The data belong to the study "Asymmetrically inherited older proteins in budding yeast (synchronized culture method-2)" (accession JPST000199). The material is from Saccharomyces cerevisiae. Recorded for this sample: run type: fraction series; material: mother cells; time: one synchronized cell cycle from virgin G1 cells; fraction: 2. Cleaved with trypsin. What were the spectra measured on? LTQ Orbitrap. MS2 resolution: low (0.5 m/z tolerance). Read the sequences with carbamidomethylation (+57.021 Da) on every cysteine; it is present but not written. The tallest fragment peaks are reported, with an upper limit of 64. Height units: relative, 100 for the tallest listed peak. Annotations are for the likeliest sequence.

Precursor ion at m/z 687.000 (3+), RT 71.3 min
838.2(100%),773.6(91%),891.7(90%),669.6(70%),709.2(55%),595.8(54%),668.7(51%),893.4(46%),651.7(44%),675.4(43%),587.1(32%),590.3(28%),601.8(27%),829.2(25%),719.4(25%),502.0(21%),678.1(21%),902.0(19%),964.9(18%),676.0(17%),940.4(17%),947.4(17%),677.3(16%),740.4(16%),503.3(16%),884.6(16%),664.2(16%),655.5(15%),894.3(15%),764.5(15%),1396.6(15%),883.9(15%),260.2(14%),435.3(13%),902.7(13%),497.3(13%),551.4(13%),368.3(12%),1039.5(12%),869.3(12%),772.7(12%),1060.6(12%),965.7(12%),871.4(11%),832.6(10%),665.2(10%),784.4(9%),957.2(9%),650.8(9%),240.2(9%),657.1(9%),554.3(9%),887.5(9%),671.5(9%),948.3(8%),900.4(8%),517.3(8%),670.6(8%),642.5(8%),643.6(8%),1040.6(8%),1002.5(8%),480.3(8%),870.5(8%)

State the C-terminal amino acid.
Lysine [K].

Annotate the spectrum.
260.2: y2 +IK; 517.3: y4 +QE; 1002.5: y8; 502.0: y8++; 551.4: y9++ +V; 709.2: y12++ +DEA; 773.6: y13++ +E; 838.2: y14++ +E; 902.0: y15++ +Q; 601.8: y15+++; 900.4: b15++; 764.5: y13-H2O++; 497.3: b4-NH3; 869.3: b7-H2O; 940.4: b8-H2O; 1396.6: b12-H2O; 587.1: y10++ or b10++; 642.5: b11-H2O++ or y11-H2O++; 651.7: y11++ or b11++; 740.4: b6-H2O or y6-H2O; 887.5: y7 or b7; 957.2: b16++ or y16-H2O++

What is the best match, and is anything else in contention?
1) QQQEEDEAVDEIKQEIK, 99%

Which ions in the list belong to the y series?
y2, y4, y8, y9, y12, y13, y14 and y15.

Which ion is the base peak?
The identity of the m/z 838.2 peak is y14++: the last 14 residues (EEDEAVDEIKQEIK), charge 2+.

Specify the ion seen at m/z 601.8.
m/z 601.8 is identified as y15+++, representing the last 15 residues (QEEDEAVDEIKQEIK), charge 3+.